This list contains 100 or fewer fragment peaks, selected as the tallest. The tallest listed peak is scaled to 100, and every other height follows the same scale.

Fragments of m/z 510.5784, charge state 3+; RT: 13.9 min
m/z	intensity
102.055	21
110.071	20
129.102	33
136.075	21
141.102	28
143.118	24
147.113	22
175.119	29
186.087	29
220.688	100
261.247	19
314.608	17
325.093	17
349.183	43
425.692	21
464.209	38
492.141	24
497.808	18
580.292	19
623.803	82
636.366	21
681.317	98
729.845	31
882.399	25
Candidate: APDSRPEEALDSSR, confident
Modified residues: none
Molecular formula: C61H100N20O26
Calculated monoisotopic mass: 1528.7118 Da
Error: +1.0 ppm
Share of listed intensity explained: 52%
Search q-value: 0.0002
Residues the ladder does not order: R5-E8, A9-L10
Marked peaks:
175.119	y1
349.183	y3
464.209	y4
580.292	y10 2+
623.803	y11 2+
681.317	y12 2+
729.845	y13 2+
882.399	b8
141.102	a2
102.055	Imm-E

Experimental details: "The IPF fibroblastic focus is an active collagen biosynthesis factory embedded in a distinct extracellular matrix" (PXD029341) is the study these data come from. Sample from Homo sapiens. Sample details: material: lung tissue, laser capture microdissected; clinical group: idiopathic pulmonary fibrosis. The digesting enzyme was trypsin. Acquired on Q Exactive HF with HCD.